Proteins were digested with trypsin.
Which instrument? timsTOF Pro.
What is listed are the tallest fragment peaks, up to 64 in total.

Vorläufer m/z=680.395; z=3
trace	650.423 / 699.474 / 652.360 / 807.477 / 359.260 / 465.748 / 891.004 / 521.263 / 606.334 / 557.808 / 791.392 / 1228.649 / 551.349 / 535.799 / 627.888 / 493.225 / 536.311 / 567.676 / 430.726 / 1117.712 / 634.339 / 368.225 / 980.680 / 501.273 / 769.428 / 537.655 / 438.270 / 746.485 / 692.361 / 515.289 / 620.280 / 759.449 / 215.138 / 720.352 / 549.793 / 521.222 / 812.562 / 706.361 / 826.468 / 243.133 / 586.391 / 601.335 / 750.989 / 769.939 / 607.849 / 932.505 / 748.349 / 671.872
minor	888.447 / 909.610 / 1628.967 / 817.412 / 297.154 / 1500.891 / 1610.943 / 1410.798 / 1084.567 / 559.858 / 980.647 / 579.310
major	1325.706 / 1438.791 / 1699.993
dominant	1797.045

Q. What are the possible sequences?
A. ELPAQVFHHAPLLNLVLK - 0.99

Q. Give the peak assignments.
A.
- y3, 359.260
- y5, 586.391
- y6, 699.474
- y7, 812.562
- y8, 909.610
- y9, 980.647
- y10, 1117.712
- y11²⁺, 627.888
- y13, 1500.891
- y14, 1628.967
- y15, 1699.993
- y16, 1797.045
- b2, 243.133
- a2, 215.138
- internal PAQ, 297.154
- internal PLLN, 438.270
- internal FHHA, 493.225
- internal VFHH, 521.263
- internal PLLNLV, 650.423

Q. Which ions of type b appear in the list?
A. b2.

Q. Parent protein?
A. Leucine-rich alpha-2-glycoprotein-like isoform X1 (LOC113121018, A0A6P6RPQ4, Carassius auratus), residues 120 to 137 (other genes whose proteins hold it: 1).

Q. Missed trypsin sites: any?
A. Count: 0.

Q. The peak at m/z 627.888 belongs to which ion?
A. At m/z 627.888: y11²⁺, corresponding to the last 11 residues (HHAPLLNLVLK), charge 2+.